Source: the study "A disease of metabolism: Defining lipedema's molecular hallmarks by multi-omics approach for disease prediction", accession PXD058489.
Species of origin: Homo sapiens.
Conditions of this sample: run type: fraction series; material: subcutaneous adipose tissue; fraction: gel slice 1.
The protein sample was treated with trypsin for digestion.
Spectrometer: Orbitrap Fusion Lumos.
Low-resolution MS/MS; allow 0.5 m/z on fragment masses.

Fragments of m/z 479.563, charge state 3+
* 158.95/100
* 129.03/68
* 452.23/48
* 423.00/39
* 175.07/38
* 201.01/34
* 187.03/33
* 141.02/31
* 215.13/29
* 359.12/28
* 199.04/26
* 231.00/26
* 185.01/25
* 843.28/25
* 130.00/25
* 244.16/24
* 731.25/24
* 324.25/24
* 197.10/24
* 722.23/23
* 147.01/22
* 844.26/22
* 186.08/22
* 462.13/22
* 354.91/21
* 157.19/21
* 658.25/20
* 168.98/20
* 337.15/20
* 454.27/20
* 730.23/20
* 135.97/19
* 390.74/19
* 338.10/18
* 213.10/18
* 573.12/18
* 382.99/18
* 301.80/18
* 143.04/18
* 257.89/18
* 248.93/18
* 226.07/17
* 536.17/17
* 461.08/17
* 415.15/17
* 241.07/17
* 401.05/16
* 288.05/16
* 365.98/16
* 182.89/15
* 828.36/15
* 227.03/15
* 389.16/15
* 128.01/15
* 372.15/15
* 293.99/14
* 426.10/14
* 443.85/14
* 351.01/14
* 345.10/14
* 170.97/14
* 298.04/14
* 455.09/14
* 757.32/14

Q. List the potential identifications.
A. DADDLGKWIM[+15.9949]EK (very high, 99%)

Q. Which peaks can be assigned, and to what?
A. imm(W) at 158.95 | y1-H2O at 129.03 | y3 at 423.00 | b2 at 187.03 | y5 at 722.23 | y1 at 147.01 | b2-H2O at 168.98 | y7++ at 454.27 | y4 at 536.17 | b6++ at 293.99

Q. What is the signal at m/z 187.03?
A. The signal at m/z 187.03 is annotated b2: the first 2 residues (DA), charge 1+.

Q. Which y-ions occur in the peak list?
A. y1, y3, y4, y5 and y7.